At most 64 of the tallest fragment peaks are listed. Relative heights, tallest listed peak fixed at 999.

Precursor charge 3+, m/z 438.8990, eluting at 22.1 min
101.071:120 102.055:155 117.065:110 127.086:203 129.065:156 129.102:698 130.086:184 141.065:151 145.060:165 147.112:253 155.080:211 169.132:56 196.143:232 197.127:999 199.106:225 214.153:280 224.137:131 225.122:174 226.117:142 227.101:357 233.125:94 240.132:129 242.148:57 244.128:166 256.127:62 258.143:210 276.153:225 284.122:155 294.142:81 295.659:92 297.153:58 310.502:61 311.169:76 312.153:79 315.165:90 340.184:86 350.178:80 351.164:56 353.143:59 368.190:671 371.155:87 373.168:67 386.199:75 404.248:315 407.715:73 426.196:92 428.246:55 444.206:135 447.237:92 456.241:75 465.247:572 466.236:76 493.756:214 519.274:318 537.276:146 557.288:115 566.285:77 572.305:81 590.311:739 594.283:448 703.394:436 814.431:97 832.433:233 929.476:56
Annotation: a1 at 101.071, Imm-E at 102.055, SG-CO internal at 117.065, GP-CO internal at 127.086, y1-H2O at 129.102, y1-NH3 at 130.086, SG internal at 145.060, y1 at 147.112, GP internal at 155.080, PE-CO internal at 199.106, a2 at 214.153, b2-H2O at 224.137, b2-NH3 at 225.122, PE internal at 227.101, b2 at 242.148, DK internal at 244.128, y2-H2O at 258.143, y2 at 276.153, GPE internal at 284.122, y5++ at 295.659, b3-H2O at 311.169, b3-NH3 at 312.153, ADK internal at 315.165, PEL internal at 340.184, b4-H2O at 368.190, SGPE internal at 371.155, DKE internal at 373.168, b4 at 386.199, y3 at 404.248, y7-H2O++ at 407.715, LADK internal at 428.246, ADKE internal at 444.206, y8-H2O++ at 456.241, y8++ at 465.247, y9++ at 493.756, y4 at 519.274, y10++ at 537.276, y5-H2O at 572.305, y5 at 590.311, b6-H2O at 594.283, y6 at 703.394, y7-H2O at 814.431, y7 at 832.433
Leading candidate: QLSGPELADKEK (firm)
Calculated monoisotopic mass: 1313.6827 Da
Error: -5.7 ppm
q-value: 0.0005
Taxon: Nitrospira moscoviensis
Residues whose order the peaks leave open: Q1-L2

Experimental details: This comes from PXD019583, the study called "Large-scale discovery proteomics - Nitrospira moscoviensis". The sample derives from Nitrospira moscoviensis. The sample: run type: fraction series; strain: M-1; genome: NZ_CP011801.1; material: cells; medium: NOB mineral salts medium with nitrite; setting: membrane bioreactor, steady state; extract: soluble protein fraction, high pH reversed-phase fractionated; fraction: high pH fraction 1. Digest: trypsin. Acquisition instrument: Q Exactive.